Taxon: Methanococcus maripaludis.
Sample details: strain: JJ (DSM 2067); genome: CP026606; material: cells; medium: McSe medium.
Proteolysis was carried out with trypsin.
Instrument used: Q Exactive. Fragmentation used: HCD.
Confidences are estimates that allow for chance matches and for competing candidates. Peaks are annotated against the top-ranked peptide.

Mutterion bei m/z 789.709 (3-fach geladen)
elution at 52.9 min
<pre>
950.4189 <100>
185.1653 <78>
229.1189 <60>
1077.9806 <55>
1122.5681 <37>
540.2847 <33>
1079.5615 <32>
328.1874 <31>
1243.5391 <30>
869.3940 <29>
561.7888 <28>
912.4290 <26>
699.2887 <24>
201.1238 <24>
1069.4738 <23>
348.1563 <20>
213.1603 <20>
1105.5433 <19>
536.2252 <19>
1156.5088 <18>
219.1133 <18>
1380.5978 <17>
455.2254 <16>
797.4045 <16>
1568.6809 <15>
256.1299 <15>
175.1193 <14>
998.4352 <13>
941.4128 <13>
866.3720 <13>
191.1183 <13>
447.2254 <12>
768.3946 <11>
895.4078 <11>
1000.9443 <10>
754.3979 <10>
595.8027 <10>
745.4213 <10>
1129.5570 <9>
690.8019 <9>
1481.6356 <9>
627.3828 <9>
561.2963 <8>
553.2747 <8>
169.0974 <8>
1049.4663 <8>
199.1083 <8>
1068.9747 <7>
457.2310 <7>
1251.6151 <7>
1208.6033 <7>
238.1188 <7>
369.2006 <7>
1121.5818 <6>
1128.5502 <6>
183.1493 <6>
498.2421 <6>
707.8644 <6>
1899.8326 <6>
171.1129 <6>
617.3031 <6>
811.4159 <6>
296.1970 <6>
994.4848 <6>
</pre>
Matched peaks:
mz,ion
175.1193,y1 +R
536.2252,y4 +SNC(+57.02)
699.2887,y5 +Y
869.3940,y7 +GL
998.4352,y8 +E
1069.4738,y9 +A
1156.5088,y10 +S
1243.5391,y11 +S
1380.5978,y12 +H
690.8019,y12^2
1481.6356,y13 +T
1568.6809,y14 +S
866.3720,y15^2 +Y
1899.8326,y17 +PA
950.4189,y17^2
1000.9443,y18^2 +T
1049.4663,y19^2 +P
1077.9806,y20^2 +G
213.1603,b2 +VI
941.4128,y17-18^2
1068.9747,y20-18^2
185.1653,a2
169.0974,int(PA)
171.1129,int(IG)
199.1083,int(PT)
238.1188,int(GPT-18)
256.1299,int(GPT)
Sequences that fit: {"VIGPTPAYSTHSSAEGLYSNC(+57.02)R": 0.99}
Molecular formula: C101H155N29O35S
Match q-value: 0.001
Order not shown by the fragments: V1-I2, P6-A7, G16-L17, S19-C21